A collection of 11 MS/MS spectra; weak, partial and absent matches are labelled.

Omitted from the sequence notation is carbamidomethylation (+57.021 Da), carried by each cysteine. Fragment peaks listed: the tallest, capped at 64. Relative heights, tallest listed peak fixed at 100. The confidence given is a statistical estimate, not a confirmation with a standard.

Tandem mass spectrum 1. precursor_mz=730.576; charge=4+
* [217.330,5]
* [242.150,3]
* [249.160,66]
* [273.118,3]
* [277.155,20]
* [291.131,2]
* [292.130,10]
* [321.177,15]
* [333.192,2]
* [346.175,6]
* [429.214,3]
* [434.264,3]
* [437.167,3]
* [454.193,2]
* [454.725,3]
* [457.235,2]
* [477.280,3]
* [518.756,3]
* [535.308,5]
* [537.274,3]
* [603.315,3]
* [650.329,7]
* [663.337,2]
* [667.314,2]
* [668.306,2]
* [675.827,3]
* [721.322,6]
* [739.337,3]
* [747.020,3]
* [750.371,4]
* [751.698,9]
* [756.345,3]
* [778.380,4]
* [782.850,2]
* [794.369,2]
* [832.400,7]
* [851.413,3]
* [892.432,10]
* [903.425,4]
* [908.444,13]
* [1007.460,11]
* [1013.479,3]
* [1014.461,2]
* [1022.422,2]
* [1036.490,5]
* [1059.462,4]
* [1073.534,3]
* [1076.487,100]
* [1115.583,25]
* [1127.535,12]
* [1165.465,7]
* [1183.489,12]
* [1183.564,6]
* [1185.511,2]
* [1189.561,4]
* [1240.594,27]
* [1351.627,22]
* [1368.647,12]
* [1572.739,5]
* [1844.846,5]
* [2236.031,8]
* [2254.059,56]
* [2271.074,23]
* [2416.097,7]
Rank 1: not identified

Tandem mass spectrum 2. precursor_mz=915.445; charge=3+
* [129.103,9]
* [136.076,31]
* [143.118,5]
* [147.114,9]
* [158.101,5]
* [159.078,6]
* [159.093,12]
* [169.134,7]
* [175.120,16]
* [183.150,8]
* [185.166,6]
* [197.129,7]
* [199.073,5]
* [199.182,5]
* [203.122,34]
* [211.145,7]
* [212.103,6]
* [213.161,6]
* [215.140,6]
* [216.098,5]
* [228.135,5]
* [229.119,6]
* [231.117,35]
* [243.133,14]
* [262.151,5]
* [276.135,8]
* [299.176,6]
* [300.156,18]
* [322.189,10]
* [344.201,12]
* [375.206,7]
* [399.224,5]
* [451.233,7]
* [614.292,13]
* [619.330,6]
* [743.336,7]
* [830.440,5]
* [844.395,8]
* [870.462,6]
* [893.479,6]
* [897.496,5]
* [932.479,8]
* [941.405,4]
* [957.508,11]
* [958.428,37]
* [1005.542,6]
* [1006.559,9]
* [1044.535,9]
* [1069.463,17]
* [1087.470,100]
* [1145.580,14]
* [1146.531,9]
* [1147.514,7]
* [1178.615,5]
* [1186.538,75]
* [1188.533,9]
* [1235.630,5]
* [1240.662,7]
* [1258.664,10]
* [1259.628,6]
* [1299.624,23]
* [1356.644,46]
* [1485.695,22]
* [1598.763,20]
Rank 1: no confident match

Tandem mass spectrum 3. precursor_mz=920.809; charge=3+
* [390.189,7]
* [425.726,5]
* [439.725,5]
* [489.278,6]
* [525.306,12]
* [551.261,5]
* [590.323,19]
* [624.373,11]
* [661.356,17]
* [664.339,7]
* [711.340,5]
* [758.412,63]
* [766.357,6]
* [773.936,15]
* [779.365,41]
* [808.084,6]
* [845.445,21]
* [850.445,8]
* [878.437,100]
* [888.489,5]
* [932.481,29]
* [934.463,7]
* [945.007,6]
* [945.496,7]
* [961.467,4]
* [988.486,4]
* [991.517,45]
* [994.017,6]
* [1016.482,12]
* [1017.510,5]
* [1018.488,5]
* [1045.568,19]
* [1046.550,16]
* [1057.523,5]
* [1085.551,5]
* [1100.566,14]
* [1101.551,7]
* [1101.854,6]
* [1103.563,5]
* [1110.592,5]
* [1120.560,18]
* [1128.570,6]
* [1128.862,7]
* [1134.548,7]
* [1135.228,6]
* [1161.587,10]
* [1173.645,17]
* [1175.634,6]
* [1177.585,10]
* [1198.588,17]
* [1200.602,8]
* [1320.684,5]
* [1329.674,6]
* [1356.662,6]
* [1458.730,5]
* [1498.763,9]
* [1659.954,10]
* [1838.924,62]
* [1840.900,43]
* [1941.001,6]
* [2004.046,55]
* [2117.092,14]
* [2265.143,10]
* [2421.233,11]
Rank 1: none found

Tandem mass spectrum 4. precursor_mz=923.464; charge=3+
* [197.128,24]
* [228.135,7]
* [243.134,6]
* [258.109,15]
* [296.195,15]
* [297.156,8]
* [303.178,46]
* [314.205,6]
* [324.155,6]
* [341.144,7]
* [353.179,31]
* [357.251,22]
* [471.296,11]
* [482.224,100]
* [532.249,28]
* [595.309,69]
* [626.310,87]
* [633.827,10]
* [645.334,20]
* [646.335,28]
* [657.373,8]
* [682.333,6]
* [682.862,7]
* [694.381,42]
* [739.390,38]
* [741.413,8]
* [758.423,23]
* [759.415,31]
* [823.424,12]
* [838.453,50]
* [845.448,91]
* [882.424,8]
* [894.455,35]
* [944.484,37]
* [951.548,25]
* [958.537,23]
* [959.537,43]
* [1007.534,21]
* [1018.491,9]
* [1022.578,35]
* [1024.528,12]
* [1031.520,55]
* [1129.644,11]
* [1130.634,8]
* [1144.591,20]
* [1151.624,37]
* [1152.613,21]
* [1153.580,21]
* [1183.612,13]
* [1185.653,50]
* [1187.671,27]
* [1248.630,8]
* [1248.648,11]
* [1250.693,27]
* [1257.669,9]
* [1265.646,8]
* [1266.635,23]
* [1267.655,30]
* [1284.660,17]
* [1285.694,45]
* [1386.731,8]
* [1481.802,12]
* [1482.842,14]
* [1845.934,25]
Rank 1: ETQPPETVQSWVELLSGETWNPLK
Confidence in the match: 80%
Alternative assignments: DTQPPETVQSWIELLSGETWNPLK (confidence 5%)
Identified fragments, taking the likeliest candidate:
* 341.144 = b3-H2O
* 357.251 = y3
* 471.296 = y4
* 657.373 = y5
* 758.423 = y6
* 882.424 = b8
* 944.484 = y8
* 1031.520 = y9
* 1386.731 = y12

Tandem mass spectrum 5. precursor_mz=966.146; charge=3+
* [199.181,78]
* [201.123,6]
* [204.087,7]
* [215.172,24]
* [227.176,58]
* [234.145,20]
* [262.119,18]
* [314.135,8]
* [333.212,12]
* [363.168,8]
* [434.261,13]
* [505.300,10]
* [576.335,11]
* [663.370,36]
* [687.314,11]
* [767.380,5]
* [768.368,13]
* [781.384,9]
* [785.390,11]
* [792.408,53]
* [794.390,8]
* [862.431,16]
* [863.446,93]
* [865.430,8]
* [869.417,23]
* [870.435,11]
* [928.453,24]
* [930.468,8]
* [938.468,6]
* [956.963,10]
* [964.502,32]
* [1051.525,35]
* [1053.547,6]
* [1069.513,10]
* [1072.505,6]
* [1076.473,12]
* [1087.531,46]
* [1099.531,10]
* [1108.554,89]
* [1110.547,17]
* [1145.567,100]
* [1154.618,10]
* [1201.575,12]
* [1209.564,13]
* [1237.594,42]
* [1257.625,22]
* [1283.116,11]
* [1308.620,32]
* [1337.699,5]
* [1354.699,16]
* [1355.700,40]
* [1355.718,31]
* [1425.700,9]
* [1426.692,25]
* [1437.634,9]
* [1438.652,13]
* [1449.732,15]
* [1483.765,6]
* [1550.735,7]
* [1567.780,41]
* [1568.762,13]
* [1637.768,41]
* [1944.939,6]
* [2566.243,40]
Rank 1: no peptide assigned

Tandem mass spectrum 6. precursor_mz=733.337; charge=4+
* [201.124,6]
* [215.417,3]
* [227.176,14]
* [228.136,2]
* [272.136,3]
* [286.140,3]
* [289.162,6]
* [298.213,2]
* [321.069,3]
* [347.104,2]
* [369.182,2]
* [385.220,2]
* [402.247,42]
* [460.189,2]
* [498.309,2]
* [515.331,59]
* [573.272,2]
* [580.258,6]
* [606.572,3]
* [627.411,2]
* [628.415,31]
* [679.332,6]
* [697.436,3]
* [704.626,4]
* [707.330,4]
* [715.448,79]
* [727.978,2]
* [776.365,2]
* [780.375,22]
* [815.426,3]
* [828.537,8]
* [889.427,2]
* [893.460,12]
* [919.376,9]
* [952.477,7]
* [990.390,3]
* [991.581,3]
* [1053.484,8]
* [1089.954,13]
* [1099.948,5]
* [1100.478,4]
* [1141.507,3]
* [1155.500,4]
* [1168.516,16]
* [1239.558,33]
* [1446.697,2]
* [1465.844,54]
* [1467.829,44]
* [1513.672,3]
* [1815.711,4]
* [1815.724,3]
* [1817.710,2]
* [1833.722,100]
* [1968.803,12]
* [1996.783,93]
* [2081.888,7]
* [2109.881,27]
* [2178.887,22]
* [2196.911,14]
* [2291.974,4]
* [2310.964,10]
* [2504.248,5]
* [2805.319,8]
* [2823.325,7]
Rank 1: CCTK[Acetyl]PESERM[Oxidation]PCTEDYLSLILNR
Confidence in the match: 85%
Alternative assignments: other (confidence 15%)
Identified fragments:
* 272.136 = y2-NH3
* 289.162 = y2
* 321.069 = b2
* 385.220 = y3-NH3
* 402.247 = y3
* 498.309 = y4-NH3
* 515.331 = y4
* 628.415 = y5
* 697.436 = y6-H2O
* 715.448 = y6
* 780.375 = y19 3+
* 828.537 = y7

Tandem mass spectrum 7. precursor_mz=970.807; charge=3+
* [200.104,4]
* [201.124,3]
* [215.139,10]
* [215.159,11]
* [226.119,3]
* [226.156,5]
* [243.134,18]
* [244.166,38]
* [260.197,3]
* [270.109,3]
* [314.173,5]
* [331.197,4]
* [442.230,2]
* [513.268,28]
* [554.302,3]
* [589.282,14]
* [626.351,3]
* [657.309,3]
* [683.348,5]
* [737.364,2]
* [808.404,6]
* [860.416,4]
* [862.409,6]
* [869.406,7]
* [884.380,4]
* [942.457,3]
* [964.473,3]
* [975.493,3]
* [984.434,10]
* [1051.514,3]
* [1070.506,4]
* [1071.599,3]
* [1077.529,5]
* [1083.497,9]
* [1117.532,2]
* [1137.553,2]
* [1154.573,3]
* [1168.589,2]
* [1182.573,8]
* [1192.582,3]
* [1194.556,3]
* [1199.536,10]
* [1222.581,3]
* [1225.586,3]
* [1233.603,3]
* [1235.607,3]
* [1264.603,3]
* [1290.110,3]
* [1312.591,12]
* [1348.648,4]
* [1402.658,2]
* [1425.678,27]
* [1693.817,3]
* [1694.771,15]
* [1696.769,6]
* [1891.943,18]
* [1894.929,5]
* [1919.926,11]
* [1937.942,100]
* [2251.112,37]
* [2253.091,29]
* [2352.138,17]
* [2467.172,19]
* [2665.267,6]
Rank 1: unassigned

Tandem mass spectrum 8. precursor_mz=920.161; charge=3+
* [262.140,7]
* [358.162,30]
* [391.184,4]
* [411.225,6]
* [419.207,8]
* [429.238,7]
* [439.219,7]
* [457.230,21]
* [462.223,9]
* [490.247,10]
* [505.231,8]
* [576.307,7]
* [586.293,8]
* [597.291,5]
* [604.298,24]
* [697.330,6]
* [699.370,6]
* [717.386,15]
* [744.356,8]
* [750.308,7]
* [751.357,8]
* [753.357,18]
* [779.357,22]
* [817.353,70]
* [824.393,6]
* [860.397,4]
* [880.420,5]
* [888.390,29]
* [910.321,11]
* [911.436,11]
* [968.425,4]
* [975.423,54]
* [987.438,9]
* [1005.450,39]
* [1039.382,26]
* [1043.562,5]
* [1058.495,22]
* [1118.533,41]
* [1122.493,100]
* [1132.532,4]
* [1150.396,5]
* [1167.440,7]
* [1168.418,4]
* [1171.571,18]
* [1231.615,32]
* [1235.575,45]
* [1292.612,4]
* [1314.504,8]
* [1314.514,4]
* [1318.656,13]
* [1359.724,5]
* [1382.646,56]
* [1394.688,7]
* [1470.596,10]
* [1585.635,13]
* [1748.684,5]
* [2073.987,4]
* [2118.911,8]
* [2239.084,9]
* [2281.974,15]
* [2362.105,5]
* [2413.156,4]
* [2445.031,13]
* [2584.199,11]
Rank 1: not identified

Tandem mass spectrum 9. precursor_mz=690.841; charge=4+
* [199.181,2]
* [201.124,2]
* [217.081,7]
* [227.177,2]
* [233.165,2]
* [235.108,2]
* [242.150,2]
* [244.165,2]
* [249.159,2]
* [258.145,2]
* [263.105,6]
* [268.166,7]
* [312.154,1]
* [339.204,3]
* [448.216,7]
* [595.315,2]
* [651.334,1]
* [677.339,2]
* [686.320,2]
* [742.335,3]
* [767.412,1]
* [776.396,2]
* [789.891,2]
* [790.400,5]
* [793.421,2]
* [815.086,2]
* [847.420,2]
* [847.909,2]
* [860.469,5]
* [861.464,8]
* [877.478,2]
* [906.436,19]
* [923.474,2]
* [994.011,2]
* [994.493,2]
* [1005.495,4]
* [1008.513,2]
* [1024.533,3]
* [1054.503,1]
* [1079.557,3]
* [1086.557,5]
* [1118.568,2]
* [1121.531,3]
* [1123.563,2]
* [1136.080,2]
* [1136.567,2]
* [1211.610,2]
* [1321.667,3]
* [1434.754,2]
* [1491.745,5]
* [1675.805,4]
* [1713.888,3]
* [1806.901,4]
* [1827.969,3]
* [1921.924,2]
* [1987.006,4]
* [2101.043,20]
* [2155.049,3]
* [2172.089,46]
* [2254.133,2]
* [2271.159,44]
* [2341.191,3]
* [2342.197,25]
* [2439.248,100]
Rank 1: none found

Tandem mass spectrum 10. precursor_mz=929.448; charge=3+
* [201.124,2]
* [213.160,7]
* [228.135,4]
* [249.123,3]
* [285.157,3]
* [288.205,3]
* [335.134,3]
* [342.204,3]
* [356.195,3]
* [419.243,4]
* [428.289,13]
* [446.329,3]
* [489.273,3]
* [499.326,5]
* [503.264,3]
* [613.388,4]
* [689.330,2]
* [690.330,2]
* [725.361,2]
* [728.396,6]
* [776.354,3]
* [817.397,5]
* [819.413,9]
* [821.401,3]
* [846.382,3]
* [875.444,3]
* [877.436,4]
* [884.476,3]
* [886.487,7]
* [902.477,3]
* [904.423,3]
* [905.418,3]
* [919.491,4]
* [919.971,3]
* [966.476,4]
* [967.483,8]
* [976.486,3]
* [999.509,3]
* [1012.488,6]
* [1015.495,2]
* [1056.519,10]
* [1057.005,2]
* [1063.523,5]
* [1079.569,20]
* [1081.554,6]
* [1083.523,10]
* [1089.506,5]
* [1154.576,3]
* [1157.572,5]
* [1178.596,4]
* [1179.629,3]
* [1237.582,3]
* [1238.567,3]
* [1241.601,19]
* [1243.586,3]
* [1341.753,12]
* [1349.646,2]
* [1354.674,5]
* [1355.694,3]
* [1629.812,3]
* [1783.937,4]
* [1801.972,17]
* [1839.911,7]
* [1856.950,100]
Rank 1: unidentified

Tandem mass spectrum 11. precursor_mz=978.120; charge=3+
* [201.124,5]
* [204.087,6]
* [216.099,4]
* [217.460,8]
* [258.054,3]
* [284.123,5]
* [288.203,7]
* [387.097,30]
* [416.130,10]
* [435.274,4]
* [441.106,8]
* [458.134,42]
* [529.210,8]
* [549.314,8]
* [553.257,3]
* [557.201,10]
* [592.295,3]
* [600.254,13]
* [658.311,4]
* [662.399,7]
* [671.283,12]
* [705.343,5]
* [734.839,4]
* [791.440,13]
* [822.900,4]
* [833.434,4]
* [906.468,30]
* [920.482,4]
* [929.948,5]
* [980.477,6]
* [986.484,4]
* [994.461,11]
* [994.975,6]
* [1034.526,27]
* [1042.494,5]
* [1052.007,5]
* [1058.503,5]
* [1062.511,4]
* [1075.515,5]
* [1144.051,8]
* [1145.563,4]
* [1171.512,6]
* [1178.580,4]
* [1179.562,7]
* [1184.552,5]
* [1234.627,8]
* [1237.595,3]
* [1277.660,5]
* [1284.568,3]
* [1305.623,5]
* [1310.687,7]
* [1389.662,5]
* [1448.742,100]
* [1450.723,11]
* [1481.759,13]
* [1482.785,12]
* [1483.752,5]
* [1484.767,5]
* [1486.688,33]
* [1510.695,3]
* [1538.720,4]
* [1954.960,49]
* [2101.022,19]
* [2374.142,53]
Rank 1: unassigned

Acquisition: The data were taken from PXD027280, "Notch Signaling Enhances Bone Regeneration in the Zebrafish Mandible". The sample comes from Danio rerio. The study asks how Notch signaling affects bone regeneration after mandibular injury in zebrafish, using pharmacological Notch inhibition and conditional transgenic Notch stimulation. Proteomics of the regenerating mandible tissue was used to examine how Notch shapes the metabolic landscape of the callus. The peptides come from proteins digested with trypsin. Note that the instrument was Q Exactive HF. Processing: isotope clusters collapsed and converted to charge 1; other peaks left as measured.